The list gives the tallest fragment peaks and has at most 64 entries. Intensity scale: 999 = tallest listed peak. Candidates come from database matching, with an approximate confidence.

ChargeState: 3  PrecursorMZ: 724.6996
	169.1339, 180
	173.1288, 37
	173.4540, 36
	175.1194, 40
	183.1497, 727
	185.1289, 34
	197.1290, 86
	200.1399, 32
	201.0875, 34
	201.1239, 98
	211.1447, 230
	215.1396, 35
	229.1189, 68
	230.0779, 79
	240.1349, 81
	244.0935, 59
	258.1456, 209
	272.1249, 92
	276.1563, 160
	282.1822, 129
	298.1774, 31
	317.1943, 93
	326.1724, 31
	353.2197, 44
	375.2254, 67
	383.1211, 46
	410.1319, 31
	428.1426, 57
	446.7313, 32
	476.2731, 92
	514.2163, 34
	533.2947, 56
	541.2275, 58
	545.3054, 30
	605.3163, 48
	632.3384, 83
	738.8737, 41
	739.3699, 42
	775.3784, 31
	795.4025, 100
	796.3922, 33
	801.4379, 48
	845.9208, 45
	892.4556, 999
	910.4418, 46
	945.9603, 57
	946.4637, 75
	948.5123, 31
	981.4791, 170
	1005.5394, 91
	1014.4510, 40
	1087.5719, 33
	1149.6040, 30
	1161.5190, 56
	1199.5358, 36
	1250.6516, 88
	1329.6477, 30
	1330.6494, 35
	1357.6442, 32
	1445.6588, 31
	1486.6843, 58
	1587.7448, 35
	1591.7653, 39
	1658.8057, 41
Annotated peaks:
169.13 int. PV-CO
173.13 int. TV-CO
183.15 a2
185.13 int. IA
197.13 int. PV
201.09 int. AE
201.12 int. TV
211.14 b2
229.12 int. EV
244.09 int. EN
258.15 y2-H2O
272.12 int. AAE
276.16 y2
282.18 b3
326.17 int. PVE
353.22 b4
375.23 y3
476.27 y4
605.32 y5
738.87 y12(2+)
739.37 y12(2+) isotope
796.39 y13(2+)
801.44 y7
845.92 y14(2+)
910.44 y15(2+)
945.96 y16(2+)
946.46 y16(2+) isotope
948.51 y8
981.48 y17(2+)
1087.57 y9-NH3
1591.77 y13
Best match: PIAAEVDENERFPVETVEK
Chance of being right: 99%
Also possible: none found
PTMs: none; Formula: C95H150N24O34; Share of listed intensity explained: 54%; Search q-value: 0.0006; Protein match: Acyl-CoA dehydrogenase, C-terminal domain protein (bcd2, D5RDU9); Location: 26-44; Neutral mass: 2171.077 Da

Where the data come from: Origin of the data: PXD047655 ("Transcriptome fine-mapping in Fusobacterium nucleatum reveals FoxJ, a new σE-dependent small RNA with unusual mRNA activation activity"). The origin of the sample is Fusobacterium nucleatum subsp. nucleatum ATCC 23726. The proteins were cleaved with trypsin. Mass spectrometer Orbitrap Fusion, fragmentation HCD.